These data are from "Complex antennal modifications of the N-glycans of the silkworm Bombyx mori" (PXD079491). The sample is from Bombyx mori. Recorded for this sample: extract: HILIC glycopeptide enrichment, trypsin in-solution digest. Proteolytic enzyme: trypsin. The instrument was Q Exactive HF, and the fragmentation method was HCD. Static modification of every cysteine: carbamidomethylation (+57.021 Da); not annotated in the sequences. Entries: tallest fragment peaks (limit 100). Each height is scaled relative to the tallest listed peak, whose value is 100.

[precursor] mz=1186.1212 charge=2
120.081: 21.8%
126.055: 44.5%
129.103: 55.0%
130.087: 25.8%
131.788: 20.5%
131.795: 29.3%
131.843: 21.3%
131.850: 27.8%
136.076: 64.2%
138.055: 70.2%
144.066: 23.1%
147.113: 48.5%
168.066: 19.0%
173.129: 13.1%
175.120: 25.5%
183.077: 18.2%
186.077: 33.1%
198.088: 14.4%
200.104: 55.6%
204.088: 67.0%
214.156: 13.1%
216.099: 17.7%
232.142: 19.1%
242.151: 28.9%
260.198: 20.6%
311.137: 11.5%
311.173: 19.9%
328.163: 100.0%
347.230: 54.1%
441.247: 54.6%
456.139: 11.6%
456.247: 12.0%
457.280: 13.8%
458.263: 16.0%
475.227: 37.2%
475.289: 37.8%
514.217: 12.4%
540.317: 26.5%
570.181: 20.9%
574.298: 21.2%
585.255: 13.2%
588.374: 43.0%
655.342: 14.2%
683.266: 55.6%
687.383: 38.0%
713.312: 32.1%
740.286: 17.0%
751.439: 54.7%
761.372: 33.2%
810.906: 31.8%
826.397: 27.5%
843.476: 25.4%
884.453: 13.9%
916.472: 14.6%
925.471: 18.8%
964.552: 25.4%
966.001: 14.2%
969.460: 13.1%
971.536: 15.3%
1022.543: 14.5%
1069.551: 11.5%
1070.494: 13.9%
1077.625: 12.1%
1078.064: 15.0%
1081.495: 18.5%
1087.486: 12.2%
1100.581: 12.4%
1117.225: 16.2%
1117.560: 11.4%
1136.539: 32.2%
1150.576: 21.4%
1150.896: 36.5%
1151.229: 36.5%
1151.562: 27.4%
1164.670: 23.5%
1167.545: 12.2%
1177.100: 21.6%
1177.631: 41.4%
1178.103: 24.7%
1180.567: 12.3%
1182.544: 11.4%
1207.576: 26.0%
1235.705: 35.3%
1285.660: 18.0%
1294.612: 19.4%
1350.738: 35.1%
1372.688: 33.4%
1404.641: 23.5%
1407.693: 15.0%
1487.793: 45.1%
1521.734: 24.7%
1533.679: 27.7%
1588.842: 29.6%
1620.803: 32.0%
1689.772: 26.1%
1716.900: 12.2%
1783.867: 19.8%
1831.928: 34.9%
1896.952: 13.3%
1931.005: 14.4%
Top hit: AQQLVDQTHDASLNVYLQSIK
Match confidence: confident
Mods: none
Chemical formula: C103H167N29O35
Calculated monoisotopic mass: 2370.2179 Da
Precursor error: +4.2 ppm
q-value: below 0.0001
Residues whose order the peaks leave open: A1-Q2
What each peak is: 129.103 (y(1)-H2O) | 130.087 (y(1)-NH3) | 136.076 (immonium Y) | 147.113 (y(1)) | 183.077 (b(2)-NH3) | 198.088 (internal QS-H2O) | 200.104 (b(2)) | 214.156 (internal QL-CO) | 216.099 (internal QS) | 242.151 (internal QL) | 260.198 (y(2)) | 311.137 (b(3)-NH3) | 328.163 (b(3)) | 347.230 (y(3)) | 441.247 (b(4)) | 456.247 (internal QLVD) | 457.280 (y(4)-H2O) | 458.263 (y(4)-NH3) | 475.289 (y(4)) | 540.317 (b(5)) | 588.374 (y(5)) | 655.342 (b(6)) | 751.439 (y(6)) | 761.372 (b(14) 2+) | 810.906 (b(15) 2+) | 884.453 (b(8)) | 916.472 (y(16) 2+) | 964.552 (y(8)) | 966.001 (y(17) 2+) | 1022.543 (y(18) 2+) | 1078.064 (y(19)-NH3 2+) | 1136.539 (b(10)) | 1164.670 (y(10)) | 1207.576 (b(11)) | 1235.705 (y(11)) | 1294.612 (b(12)) | 1350.738 (y(12)) | 1407.693 (b(13)) | 1487.793 (y(13)) | 1521.734 (b(14)) | 1588.842 (y(14)) | 1620.803 (b(15)) | 1716.900 (y(15)) | 1783.867 (b(16)) | 1831.928 (y(16)) | 1896.952 (b(17)) | 1931.005 (y(17))